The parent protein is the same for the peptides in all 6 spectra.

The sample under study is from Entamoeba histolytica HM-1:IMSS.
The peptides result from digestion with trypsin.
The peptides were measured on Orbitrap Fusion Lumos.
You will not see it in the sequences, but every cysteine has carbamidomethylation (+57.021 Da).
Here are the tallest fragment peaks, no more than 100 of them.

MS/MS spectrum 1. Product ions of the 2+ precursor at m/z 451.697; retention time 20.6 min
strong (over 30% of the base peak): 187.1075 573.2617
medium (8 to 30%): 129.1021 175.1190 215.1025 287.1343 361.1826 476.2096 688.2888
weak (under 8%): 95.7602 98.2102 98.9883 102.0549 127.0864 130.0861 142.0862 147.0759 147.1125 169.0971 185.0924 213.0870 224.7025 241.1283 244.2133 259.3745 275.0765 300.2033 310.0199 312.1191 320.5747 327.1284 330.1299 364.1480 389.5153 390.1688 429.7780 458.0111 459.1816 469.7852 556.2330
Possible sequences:
1. DVDPDGER | 0.99
Peaks accounted for:
imm. E: 102.0549
y1: 175.1190
internal-DP-CO: 185.0924
a2: 187.1075
internal-DP: 213.0870
b2: 215.1025
y5^2: 287.1343
b3-H2O: 312.1191
b3: 330.1299
y3: 361.1826
y4-NH3: 459.1816
y4: 476.2096
y5-NH3: 556.2330
y5: 573.2617
y6: 688.2888

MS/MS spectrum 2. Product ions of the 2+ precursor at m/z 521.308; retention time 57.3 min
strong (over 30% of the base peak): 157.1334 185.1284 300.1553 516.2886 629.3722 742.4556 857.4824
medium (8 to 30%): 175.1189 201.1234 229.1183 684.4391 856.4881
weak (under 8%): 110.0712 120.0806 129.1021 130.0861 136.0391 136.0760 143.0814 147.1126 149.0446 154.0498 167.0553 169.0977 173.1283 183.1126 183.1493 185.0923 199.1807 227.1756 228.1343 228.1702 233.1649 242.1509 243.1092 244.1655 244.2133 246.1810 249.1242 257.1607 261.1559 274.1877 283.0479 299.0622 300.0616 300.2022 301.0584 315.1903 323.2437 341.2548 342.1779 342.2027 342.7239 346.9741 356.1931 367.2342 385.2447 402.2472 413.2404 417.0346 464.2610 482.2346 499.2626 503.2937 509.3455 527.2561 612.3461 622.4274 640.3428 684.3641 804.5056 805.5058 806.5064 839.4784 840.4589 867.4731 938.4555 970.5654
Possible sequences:
1. ALDIINQVR | 0.99
Peaks accounted for:
a2: 157.1334
y1: 175.1189
b2: 185.1284
internal-II-CO: 199.1807
internal-LD-CO: 201.1234
internal-II: 227.1756
internal-IN: 228.1343
internal-LD: 229.1183
internal-NQ: 243.1092
y2-NH3: 257.1607
y2: 274.1877
b3: 300.1553
y5^2: 315.1903
internal-NQV: 342.1779
internal-LDI: 342.2027
internal-INQ: 356.1931
a4: 385.2447
y3: 402.2472
b4: 413.2404
y4-NH3: 499.2626
y4: 516.2886
y5-NH3: 612.3461
y5: 629.3722
y6: 742.4556
y7-H2O: 839.4784
y7-NH3: 840.4589
y7: 857.4824
y8: 970.5654
Likely interfering peptide: KLVPAINDSNTFIK, 3+, precursor 520.63. Ions: y1 147.1126, b3 341.2548, b5 509.3455, b6 622.4274, y8 938.4555

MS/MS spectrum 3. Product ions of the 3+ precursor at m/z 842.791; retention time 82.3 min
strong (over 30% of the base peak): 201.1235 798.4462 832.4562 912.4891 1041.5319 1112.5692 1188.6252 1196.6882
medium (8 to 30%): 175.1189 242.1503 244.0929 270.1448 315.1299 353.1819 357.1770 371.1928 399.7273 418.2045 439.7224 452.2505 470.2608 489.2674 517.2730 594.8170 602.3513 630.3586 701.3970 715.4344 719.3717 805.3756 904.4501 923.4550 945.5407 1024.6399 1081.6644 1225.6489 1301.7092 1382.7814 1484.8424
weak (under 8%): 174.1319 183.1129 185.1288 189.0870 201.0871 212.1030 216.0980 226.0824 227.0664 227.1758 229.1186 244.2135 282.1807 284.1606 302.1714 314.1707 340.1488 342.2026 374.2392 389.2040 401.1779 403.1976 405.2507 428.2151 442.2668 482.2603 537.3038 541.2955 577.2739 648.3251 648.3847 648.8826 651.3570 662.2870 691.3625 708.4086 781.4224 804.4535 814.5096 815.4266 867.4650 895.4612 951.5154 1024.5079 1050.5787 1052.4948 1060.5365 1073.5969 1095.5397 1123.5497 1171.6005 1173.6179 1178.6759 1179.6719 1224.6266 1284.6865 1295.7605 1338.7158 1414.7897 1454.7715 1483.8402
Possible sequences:
1. KLYNEALLQDLLAENPAIVNER | 0.99
Peaks accounted for:
y1: 175.1189
internal-AL: 185.1288
internal-EA: 201.0871
internal-DL-CO: 201.1235
internal-NP: 212.1030
internal-NE-CO: 216.0980
internal-NE-H2O: 226.0824
internal-LL: 227.1758
internal-DL: 229.1186
internal-LQ: 242.1503
internal-NE: 244.0929
internal-PAI: 282.1807
internal-EAL: 314.1707
internal-NEA: 315.1299
internal-DLL: 342.2026
internal-LQD: 357.1770
y7^2: 399.7273
y3-NH3: 401.1779
b3: 405.2507
y3: 418.2045
internal-NEAL: 428.2151
internal-LLQD: 470.2608
y4: 517.2730
b9^2: 537.3038
b10^2: 594.8170
y5: 630.3586
b11^2: 651.3570
y6: 701.3970
b6: 719.3717
y7-NH3: 781.4224
y7: 798.4462
b7-NH3: 815.4266
b7: 832.4562
y8-NH3: 895.4612
y8: 912.4891
b8: 945.5407
y9-NH3: 1024.5079
y9: 1041.5319
b9: 1073.5969
y10-NH3: 1095.5397
y10: 1112.5692
b10-NH3: 1171.6005
b10: 1188.6252
y11: 1225.6489
b11-NH3: 1284.6865
b11: 1301.7092
b12: 1414.7897

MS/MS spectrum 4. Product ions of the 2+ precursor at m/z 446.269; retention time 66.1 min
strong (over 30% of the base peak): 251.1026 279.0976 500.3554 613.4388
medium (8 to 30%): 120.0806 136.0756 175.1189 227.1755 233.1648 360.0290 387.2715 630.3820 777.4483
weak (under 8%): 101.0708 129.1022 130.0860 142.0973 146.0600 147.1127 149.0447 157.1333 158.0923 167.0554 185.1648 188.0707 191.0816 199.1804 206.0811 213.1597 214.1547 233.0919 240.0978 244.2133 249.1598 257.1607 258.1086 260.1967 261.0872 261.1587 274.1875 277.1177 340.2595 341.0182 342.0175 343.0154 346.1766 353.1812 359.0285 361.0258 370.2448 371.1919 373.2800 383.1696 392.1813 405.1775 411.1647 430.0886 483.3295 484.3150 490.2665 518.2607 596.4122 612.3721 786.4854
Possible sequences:
1. DYLLIVR | 0.99
Peaks accounted for:
imm. Y: 136.0756
y1-NH3: 158.0923
y1: 175.1189
internal-IV-CO: 185.1648
internal-LL-CO: 199.1804
internal-IV: 213.1597
internal-LL: 227.1755
a2: 251.1026
y2-NH3: 257.1607
b2-H2O: 261.0872
y2: 274.1875
b2: 279.0976
internal-LLI: 340.2595
y3-NH3: 370.2448
y3: 387.2715
b3: 392.1813
y4-NH3: 483.3295
y4: 500.3554
y5-NH3: 596.4122
y5: 613.4388

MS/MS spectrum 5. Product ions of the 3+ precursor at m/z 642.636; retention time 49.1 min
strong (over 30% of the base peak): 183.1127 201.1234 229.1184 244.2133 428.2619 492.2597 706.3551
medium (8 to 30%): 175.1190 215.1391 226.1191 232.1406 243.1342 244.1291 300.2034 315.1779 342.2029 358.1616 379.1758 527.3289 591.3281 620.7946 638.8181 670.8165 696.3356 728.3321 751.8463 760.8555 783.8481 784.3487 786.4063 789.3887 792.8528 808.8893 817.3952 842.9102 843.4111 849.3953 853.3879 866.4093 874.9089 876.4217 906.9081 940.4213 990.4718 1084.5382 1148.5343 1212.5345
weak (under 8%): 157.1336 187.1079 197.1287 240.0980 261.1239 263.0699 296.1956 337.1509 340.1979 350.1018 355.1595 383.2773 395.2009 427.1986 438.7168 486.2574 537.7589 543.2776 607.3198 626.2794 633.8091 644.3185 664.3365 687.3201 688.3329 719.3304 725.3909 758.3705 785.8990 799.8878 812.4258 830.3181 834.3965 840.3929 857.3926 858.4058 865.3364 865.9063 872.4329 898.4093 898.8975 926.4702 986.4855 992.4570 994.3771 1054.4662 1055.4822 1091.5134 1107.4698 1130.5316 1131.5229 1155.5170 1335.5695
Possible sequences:
1. LDLEDKGTNSM(ox)DVLM(ox)GR | 0.99
Peaks accounted for:
y1: 175.1190
a2: 201.1234
internal-LE-CO: 215.1391
b2: 229.1184
y2: 232.1406
internal-LE: 243.1342
internal-DK: 244.1291
internal-M(ox)D: 263.0699
y3-CH4SO: 315.1779
b3: 342.2029
internal-SM(ox)D: 350.1018
internal-DLE: 358.1616
y3: 379.1758
y7-CH4SO^2: 395.2009
y7^2: 427.1986
y4-CH4SO: 428.2619
internal-LEDK: 486.2574
y4: 492.2597
y5-CH4SO: 527.3289
y5: 591.3281
y12-CH4SO^2: 638.8181
y12^2: 670.8165
y13-CH4SO^2: 696.3356
y6: 706.3551
y13-H2O^2: 719.3304
y13^2: 728.3321
y14-CH4SO^2: 760.8555
y14-H2O^2: 783.8481
y14-H2O^2 M+1: 784.3487
y7-CH4SO: 789.3887
y14^2: 792.8528
y15-CH4SO^2: 817.3952
y15-H2O^2: 840.3929
y15^2: 849.3953
y7: 853.3879
b8: 872.4329
y16-CH4SO^2: 874.9089
y8-CH4SO: 876.4217
y16^2: 906.9081
y8: 940.4213
b9: 986.4855
y9-CH4SO: 990.4718
y9: 1054.4662
y10-CH4SO: 1091.5134
y11-CH4SO: 1148.5343
y10: 1155.5170
y11: 1212.5345
b12: 1335.5695

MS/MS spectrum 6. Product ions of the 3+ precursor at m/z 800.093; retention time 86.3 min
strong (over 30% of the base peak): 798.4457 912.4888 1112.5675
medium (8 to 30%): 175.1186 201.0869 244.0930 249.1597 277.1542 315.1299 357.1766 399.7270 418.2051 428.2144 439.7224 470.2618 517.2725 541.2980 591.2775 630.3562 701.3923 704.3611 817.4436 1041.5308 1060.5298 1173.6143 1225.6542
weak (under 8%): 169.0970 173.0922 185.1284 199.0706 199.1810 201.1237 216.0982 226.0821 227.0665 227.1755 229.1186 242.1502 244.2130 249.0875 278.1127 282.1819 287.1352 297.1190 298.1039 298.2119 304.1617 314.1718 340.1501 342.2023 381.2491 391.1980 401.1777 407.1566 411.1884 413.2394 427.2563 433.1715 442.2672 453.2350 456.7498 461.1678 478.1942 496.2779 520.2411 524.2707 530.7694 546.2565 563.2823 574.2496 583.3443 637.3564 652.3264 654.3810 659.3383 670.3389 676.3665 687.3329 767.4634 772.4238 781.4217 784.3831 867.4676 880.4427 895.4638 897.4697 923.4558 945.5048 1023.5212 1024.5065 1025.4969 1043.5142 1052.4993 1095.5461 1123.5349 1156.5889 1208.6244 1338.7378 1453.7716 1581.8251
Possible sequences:
1. LYNEALLQDLLAENPAIVNER | 0.99
Peaks accounted for:
internal-PA: 169.0970
internal-EA-CO: 173.0922
y1: 175.1186
internal-AL: 185.1284
internal-LL-CO: 199.1810
internal-EA: 201.0869
internal-DL-CO: 201.1237
internal-NE-CO: 216.0982
internal-NE-H2O: 226.0821
internal-LL: 227.1755
internal-DL: 229.1186
internal-LQ: 242.1502
internal-NE: 244.0930
a2: 249.1597
b2: 277.1542
internal-YN: 278.1127
internal-PAI: 282.1819
y2-NH3: 287.1352
internal-NEA-H2O: 297.1190
internal-ALL: 298.2119
y2: 304.1617
internal-EAL: 314.1718
internal-NEA: 315.1299
internal-DLL: 342.2023
internal-LQD: 357.1766
internal-PAIV: 381.2491
b3: 391.1980
y7^2: 399.7270
y3-NH3: 401.1777
internal-YNE: 407.1566
internal-DLLA: 413.2394
y3: 418.2051
internal-EALL: 427.2563
internal-NEAL: 428.2144
y8^2: 456.7498
internal-LLQD: 470.2618
internal-YNEA: 478.1942
y4: 517.2725
b4: 520.2411
a5: 563.2823
b5-NH3: 574.2496
b5: 591.2775
y5: 630.3562
a6: 676.3665
b6-NH3: 687.3329
y6: 701.3923
b6: 704.3611
y7-NH3: 781.4217
y7: 798.4457
b7: 817.4436
y8-NH3: 895.4638
y8: 912.4888
b8: 945.5048
y9-H2O: 1023.5212
y9-NH3: 1024.5065
y9: 1041.5308
b9: 1060.5298
y10-NH3: 1095.5461
y10: 1112.5675
b10-NH3: 1156.5889
b10: 1173.6143
y11-NH3: 1208.6244
y11: 1225.6542
y12: 1338.7378
y13: 1453.7716
y14: 1581.8251

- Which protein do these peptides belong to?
  Dynamin-like protein (EHI_052740, C4M3R5).

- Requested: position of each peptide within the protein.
  DVDPDGER (188-195), LDLEDKGTNSMDVLMGR (203-219), DYLLIVR (581-587), KLYNEALLQDLLAENPAIVNER (617-638), LYNEALLQDLLAENPAIVNER (618-638), ALDIINQVR (651-659).

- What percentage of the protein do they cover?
  10% coverage, from 63 of 663 residues.